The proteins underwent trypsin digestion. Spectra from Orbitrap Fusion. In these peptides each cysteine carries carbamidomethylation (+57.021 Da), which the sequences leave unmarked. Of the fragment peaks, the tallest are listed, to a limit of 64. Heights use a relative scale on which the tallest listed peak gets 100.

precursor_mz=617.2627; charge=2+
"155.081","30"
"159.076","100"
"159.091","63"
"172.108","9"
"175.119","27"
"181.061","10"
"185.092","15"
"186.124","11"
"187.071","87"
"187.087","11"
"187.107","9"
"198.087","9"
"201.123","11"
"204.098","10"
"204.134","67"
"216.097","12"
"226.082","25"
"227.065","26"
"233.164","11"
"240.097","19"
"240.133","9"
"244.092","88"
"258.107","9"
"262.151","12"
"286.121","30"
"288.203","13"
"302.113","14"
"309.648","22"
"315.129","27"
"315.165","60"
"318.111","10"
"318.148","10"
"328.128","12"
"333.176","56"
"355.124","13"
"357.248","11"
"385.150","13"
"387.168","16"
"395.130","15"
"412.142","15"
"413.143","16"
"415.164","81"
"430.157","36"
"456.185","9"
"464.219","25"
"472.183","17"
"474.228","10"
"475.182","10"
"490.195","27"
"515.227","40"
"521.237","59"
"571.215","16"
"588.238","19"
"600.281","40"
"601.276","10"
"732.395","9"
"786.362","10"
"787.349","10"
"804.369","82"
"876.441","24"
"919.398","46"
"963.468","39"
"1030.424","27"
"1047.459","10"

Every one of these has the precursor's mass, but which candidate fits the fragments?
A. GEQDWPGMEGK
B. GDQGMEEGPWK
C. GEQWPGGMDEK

A (GEQDWPGMEGK).

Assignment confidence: firm
Explained peaks: 204.134 y2 | 333.176 y3 | 464.219 y4 | 521.237 y5 | 309.648 y6++ | 804.369 y7 | 919.398 y8 | 1047.459 y9 | 187.071 b2 | 315.129 b3 | 430.157 b4 | 186.124 y2-H2O | 187.107 y2-NH3 | 315.165 y3-H2O | 600.281 y6-H2O | 786.362 y7-H2O | 787.349 y7-NH3 | 1030.424 y9-NH3 | 515.227 y9-H2O++ | 412.142 b4-H2O | 159.076 a2 | 155.081 internal-PG | 216.097 internal-QD-CO | 240.097 internal-EQ-H2O | 244.092 internal-QD | 258.107 internal-EQ | 286.121 internal-PGM | 302.113 internal-DW | 318.111 internal-GME | 415.164 internal-PGME | 456.185 internal-DWPG | 472.183 internal-PGMEG | 159.091 Imm-W